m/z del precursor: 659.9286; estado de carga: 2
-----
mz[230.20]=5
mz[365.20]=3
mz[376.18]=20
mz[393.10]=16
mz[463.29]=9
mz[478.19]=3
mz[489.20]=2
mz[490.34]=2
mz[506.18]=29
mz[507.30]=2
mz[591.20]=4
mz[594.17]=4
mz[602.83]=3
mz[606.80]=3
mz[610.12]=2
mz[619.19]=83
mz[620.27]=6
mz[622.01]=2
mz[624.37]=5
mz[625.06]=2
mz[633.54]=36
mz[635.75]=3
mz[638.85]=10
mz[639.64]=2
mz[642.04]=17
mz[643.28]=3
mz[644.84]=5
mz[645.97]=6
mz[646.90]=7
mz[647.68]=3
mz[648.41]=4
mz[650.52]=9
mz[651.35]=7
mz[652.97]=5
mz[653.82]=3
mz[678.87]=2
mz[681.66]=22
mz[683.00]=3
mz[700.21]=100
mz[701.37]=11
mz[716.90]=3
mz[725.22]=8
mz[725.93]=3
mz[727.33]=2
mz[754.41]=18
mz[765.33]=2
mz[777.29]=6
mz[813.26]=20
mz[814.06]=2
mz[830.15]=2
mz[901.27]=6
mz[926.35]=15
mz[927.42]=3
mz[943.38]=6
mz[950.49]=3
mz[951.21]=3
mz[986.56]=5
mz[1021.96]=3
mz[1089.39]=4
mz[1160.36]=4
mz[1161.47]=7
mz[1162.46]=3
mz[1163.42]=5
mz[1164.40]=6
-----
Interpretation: [+229.1629]-YLIPNIK[+229.1629]
ID confidence: fairly high
Other possibilities: -
Mods: a TMT 6/10/11-plex tag on the N-terminus and a TMT 6/10/11-plex tag on K7
Chemical formula: C58[13C]8H109N11[15N]2O14
Calculated mass: 1317.8426 Da
Precursor error: +0.0 ppm
Backbone bonds with an ion: 5 of 6
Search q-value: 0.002
Protein: DmX-like protein 2 (Dmxl2, Q8BPN8)
Taxon: Mus musculus
Precursor neutral mass: 1317.843 Da
Residues the ladder does not order: P4-N5
What each peak is: {"a1": 365.20, "y1": 376.18, "b1": 393.10, "a2": 478.19, "y2": 489.20, "b2": 506.18, "b2 M+1": 507.30, "a3": 591.20, "b3": 619.19, "b3 M+1": 620.27, "parent-H2O^2+": 650.52, "y4": 700.21, "y4 M+1": 701.37, "y5 or b5-NH3": 813.26, "y6 or b6-NH3": 926.35, "b6": 943.38}

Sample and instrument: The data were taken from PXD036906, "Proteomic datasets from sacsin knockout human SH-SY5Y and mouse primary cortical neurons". The sample under study is from Mus musculus. The protease here was trypsin. How were the ions fragmented? By CID. Fragments were measured at unit resolution, so match them within 0.5 m/z.